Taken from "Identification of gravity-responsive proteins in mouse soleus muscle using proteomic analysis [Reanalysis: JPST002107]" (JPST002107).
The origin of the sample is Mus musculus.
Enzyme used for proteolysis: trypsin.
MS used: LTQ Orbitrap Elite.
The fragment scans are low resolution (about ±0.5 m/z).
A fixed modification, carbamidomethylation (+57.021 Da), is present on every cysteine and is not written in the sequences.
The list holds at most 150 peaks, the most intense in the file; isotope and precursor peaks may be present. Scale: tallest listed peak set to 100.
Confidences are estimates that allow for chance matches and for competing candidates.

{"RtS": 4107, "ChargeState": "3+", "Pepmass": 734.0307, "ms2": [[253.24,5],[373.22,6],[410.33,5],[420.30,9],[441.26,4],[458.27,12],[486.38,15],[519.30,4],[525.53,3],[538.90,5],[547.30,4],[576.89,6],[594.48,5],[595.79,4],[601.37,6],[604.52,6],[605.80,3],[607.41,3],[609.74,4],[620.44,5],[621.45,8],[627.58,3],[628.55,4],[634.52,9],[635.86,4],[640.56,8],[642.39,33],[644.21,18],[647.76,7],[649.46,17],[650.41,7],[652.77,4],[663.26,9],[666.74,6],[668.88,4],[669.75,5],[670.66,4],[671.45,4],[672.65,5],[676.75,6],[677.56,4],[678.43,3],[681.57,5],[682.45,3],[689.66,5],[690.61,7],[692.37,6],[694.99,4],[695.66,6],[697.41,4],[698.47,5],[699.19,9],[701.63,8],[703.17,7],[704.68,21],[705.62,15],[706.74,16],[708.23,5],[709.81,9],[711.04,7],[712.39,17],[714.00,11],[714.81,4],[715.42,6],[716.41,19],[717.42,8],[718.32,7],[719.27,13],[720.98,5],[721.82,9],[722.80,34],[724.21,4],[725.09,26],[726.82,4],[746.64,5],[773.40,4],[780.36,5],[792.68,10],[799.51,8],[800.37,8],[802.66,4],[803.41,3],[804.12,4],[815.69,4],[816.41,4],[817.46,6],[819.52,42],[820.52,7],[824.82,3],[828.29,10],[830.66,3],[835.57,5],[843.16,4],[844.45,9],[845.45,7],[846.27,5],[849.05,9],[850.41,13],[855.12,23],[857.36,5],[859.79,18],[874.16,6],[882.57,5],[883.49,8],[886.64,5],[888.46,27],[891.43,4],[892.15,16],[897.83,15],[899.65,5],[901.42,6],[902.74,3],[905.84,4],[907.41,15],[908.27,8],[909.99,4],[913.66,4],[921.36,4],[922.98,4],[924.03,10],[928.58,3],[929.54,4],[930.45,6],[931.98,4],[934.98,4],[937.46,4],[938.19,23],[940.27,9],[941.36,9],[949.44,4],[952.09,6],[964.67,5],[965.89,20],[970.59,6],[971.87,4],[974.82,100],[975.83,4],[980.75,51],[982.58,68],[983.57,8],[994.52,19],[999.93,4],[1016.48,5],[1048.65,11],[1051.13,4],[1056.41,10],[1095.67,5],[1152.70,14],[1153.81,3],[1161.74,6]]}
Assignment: unknown